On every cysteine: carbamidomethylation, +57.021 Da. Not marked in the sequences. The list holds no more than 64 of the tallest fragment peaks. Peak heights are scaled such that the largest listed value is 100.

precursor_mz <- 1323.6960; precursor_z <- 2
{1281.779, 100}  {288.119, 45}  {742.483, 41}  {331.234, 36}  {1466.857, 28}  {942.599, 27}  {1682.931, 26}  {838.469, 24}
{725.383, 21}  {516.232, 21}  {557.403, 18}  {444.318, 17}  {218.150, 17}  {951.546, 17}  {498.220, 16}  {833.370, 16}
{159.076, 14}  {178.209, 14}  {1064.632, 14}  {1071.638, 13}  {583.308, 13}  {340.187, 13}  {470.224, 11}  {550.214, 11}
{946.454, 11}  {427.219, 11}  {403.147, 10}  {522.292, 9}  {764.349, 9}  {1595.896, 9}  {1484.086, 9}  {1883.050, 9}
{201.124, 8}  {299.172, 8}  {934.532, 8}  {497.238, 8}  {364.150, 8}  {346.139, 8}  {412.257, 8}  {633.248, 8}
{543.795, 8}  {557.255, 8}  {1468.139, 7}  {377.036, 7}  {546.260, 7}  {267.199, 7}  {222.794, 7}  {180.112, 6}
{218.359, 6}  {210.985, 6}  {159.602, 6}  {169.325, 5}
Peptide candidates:
#1 TGEIDFTSLSEGQPLESIGQLIIAK [0.99]
Theoretical neutral mass: 2645.3800 Da | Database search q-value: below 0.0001 | Source protein: Hypothetical lipoprotein (Fjoh_3314, A5FEP1) | Species: Flavobacterium johnsoniae
Interpreted peaks:
y2 218.150
y3 331.234
y4 444.318
y5 557.403
y7 742.483
y9 942.599
y10 1071.638
y12 1281.779
y14 1466.857
y15 1595.896
y16 1682.931
y18 1883.050
b2 159.076
b3 288.119
b5 516.232
b7 764.349
y2-NH3 201.124
b5-H2O 498.220
b8-H2O 833.370
b9-H2O 946.454
int IGQ 299.172
int PLE 340.187
int DFT-H2O 346.139
int DFT 364.150
int IGQL 412.257
int PLES 427.219

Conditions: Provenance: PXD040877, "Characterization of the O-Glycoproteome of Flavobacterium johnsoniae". Source organism: Flavobacterium johnsoniae UW101. Digestion: trypsin. The experiment used Orbitrap Fusion Lumos as its mass spectrometer.